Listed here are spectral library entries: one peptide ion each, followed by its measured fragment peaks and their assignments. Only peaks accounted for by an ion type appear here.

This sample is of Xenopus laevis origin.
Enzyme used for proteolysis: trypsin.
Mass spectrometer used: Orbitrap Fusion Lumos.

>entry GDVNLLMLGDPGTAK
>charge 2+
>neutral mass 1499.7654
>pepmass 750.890
mass/charge	abundance %	ion
129.102	4	y_1-H2O
200.139	9	y_2-H2O
214.118	11	internal-VN
228.133	11	internal-NL
272.124	7	b_3
341.218	7	internal-NLL
386.169	6	b_4
455.259	7	y_5-H2O
473.272	100	y_5
482.227	8	b_5-NH3
499.251	13	b_5
588.304	5	y_6
612.335	6	b_6
645.319	25	y_7
758.404	27	y_8
889.444	43	y_9
1002.525	38	y_10
Match confidence: 0.99

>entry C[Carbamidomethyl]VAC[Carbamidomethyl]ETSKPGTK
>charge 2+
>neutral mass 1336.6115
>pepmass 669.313
mass/charge	abundance %	ion
129.102	8	y_1-H2O
133.043	10	a_1
147.113	9	y_1
232.074	5	internal-AC[Carbamidomethyl]
232.112	100	a_2
260.107	49	b_2
305.182	3	y_3
331.145	21	b_3
391.129	4	internal-C[Carbamidomethyl]ET
402.236	36	y_4
530.332	5	y_5
539.766	12	y_10++
617.364	9	y_6
660.311	9	parent-H2O++
718.411	14	y_7
847.456	17	y_8
1007.485	22	y_9
1060.512	3	y_10-H2O
1078.525	53	y_10
Match confidence: 0.99